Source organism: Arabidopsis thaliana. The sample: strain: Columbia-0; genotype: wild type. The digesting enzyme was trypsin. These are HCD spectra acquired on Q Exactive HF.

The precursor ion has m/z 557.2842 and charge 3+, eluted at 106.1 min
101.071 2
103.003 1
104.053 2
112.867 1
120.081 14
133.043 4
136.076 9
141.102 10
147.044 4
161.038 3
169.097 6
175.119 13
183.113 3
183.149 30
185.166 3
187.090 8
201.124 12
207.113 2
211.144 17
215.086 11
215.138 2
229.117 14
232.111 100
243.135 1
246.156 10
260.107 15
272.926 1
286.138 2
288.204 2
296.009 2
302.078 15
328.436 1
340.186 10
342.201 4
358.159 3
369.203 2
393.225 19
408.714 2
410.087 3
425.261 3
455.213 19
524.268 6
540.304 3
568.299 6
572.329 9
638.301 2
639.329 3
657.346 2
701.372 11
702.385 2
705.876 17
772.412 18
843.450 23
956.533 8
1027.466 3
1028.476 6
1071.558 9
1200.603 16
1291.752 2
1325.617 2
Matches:
  C(cam)VPLEDLAAEFHLR [99%]
Matched intensity: 71%
Bond coverage: 12 of 13
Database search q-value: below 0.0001
Neutral mass: 1668.831 Da
Order not shown by the fragments: C1-V2
Peak assignments: imm F at 120.081, a1 at 133.043, y1 at 175.119, int. PL-CO at 183.149, int. DL-CO at 201.124, int. PL at 211.144, int. LE-CO at 215.138, int. DL at 229.117, a2 at 232.111, int. LE at 243.135, b2 at 260.107, y2 at 288.204, int. PLE at 340.186, int. LED at 358.159, y3 at 425.261, int. PLED at 455.213, int. PLEDL at 568.299, y4 at 572.329, y11++ at 657.346, y5 at 701.372, y12++ at 705.876, y6 at 772.412, y7 at 843.450, y8 at 956.533, y9 at 1071.558, y10 at 1200.603